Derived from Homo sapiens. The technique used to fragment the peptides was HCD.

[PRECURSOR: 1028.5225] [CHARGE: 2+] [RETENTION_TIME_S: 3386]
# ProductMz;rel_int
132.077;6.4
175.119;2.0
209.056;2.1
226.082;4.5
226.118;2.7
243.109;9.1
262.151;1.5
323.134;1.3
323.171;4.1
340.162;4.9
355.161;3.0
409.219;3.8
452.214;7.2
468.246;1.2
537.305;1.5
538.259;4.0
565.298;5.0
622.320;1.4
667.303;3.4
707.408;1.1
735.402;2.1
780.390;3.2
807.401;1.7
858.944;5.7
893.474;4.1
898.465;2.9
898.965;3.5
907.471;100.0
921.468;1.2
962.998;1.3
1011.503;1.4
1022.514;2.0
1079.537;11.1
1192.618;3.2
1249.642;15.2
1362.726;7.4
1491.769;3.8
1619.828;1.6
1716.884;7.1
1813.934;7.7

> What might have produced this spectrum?
NQPPQELGLGELLEEFSR
Posterior probability: 99%
Close rivals: none

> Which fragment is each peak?
y1	175.119
b2-NH3	226.082
int(QP)	226.118
b2	243.109
y2	262.151
b3-NH3	323.134
int(QPP)	323.171
b3	340.162
int(PQE)	355.161
y3	409.219
int(PPQE)	452.214
int(PQEL)	468.246
y4	538.259
int(PPQEL)	565.298
int(PPQELG)	622.320
y5	667.303
y6	780.390
b7	807.401
y15++	858.944
y7	893.474
y16-H2O++	898.465
y16-NH3++	898.965
y16++	907.471
y8	1022.514
y9	1079.537
y10	1192.618
y11	1249.642
y12	1362.726
y13	1491.769
y14	1619.828
y15	1716.884
y16	1813.934

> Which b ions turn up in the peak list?
b2, b3 and b7.

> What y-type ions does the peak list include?
y1, y2, y3, y4, y5, y6, y7, y8, y9, y10, y11, y12, y13, y14, y15 and y16.

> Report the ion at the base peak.
The peak at m/z 907.471 is the ion y16++, which here means the last 16 residues (PPQELGLGELLEEFSR), charge 2+.

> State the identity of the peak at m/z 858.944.
Identity of m/z 858.944: y15++ - the last 15 residues (PQELGLGELLEEFSR), charge 2+.